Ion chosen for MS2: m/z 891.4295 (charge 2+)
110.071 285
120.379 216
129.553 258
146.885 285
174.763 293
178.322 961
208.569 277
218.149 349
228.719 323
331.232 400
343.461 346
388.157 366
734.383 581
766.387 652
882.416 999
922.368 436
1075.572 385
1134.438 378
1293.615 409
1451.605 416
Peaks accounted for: 882.416 is prec-H2O^2, 766.387 is y14^2, 734.383 is y14-CH4SO^2, 922.368 is b8, 1451.605 is b13, 331.232 is y3, 1075.572 is y10, 1134.438 is b10, 388.157 is b3, 218.149 is y2, 110.071 is H immonium
Match: YSHTAM[Oxidation]TNPDFVALAK (0.90)
Chemical formula: C79H120N20O25S
Theoretical neutral mass: 1780.8454 Da
Precursor mass error: -0.5 ppm
Intensity explained: 61%
From protein: Acetolactate synthase (FGENESH: predicted gene_7.528, A0A0K3CI38)
Residues: 616-631
Organism: Rhodotorula toruloides
Neutral mass: 1780.844 Da

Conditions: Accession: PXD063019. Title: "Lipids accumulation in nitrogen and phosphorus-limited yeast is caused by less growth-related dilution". The study's record names Yarrowia lipolytica and Rhodotorula toruloides. The sample: strain: IFO0880; material: cells; method: label-free data-dependent acquisition, Orbitrap Fusion Lumos. Proteins were proteolysed with trypsin. The peptide ions were fragmented by HCD.